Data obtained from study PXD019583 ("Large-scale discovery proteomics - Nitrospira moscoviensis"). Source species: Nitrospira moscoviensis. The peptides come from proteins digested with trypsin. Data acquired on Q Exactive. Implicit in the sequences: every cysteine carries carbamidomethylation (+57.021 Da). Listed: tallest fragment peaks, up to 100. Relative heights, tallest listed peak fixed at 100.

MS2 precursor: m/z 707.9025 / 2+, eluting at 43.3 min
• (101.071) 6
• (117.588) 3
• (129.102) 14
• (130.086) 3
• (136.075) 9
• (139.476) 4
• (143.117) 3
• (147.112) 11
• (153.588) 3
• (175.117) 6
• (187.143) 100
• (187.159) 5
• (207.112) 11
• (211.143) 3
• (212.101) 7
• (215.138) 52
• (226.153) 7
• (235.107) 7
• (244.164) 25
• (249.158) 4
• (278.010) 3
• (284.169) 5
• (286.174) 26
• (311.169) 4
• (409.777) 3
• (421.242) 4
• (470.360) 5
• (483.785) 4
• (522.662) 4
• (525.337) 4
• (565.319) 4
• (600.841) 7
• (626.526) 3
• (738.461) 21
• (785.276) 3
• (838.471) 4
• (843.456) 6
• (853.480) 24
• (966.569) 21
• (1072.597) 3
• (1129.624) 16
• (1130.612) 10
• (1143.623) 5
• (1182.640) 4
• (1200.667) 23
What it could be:
- TIAYIDGRPLAPK, probability 99%
Mods: none | Chemical formula: C65H107N17O18 | Mass error: -5.3 ppm | Bonds covered: 8 of 12 | Taxon: Nitrospira moscoviensis | Observed mass: 1413.790 Da | Stretches of unproven order: T1-I2, G7-R8, P9-A11
Assigned peaks: 129.102 y1-H2O | 130.086 y1-NH3 | 136.075 immonium Y | 147.112 y1 | 187.143 a2 | 207.112 internal-AY-CO | 211.143 internal-PL | 215.138 b2 | 226.153 y2-H2O | 235.107 internal-AY | 244.164 y2 | 286.174 b3 | 483.785 y9++ | 525.337 y5 | 565.319 y10++ | 600.841 y11++ | 738.461 y7 | 853.480 y8 | 966.569 y9 | 1129.624 y10 | 1200.667 y11